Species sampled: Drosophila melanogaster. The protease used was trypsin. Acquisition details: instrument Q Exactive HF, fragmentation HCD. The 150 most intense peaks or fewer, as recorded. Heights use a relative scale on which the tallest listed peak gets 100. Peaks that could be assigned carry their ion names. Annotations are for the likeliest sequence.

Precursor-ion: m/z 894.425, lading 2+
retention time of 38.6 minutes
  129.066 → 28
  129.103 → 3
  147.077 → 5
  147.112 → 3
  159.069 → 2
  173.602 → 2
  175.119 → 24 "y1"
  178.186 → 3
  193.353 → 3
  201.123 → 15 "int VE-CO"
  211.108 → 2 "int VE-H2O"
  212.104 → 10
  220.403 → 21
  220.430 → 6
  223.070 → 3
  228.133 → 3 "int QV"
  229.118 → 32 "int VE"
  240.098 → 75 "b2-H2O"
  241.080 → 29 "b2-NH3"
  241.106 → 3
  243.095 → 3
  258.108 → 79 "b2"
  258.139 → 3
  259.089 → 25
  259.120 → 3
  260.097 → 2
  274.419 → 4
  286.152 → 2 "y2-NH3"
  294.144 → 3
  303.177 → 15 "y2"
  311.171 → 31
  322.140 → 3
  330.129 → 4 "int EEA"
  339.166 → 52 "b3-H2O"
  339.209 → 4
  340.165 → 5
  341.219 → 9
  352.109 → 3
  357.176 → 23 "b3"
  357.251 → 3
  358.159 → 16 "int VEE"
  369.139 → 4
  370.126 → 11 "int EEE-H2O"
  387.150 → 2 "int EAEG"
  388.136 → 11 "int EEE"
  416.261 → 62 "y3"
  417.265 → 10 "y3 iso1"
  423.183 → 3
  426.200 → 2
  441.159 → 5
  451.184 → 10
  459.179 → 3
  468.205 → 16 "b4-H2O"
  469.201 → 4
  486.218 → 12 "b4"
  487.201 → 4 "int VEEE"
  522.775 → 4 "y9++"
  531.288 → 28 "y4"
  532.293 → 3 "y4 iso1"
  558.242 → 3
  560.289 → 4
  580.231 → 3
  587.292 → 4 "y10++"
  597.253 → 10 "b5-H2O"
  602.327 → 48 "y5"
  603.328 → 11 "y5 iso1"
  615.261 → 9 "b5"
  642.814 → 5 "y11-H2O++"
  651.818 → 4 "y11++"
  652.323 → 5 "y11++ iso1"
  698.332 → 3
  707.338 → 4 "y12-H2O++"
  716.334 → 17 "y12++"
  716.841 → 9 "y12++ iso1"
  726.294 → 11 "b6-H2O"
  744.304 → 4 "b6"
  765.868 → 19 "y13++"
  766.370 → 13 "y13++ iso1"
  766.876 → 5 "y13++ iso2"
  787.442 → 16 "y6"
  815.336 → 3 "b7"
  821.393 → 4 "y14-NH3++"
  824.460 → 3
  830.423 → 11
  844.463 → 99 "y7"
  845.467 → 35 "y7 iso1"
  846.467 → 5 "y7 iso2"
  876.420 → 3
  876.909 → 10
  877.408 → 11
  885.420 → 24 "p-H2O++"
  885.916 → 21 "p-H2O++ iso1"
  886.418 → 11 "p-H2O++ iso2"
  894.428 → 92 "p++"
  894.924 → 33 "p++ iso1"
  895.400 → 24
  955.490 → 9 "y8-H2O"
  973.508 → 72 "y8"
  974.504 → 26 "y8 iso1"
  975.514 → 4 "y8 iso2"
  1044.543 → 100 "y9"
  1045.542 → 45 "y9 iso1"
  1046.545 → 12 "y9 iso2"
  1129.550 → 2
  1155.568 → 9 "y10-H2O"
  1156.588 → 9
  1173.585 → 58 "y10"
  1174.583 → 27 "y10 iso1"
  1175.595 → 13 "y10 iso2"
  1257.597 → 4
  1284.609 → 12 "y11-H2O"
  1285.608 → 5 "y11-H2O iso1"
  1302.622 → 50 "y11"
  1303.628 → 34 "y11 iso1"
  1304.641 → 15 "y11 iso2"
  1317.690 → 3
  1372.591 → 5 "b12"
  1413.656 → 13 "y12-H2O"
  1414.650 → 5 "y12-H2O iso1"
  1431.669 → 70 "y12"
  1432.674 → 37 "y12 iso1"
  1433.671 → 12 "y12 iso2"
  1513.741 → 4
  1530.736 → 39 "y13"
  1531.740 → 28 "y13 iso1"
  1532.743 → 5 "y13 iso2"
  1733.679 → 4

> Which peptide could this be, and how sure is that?
EQVEEEAEGK(cam)ADLQR [probable, 90%]

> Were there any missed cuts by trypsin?
No missed cleavages.

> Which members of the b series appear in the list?
b2, b3, b4, b5, b6, b7 and b12.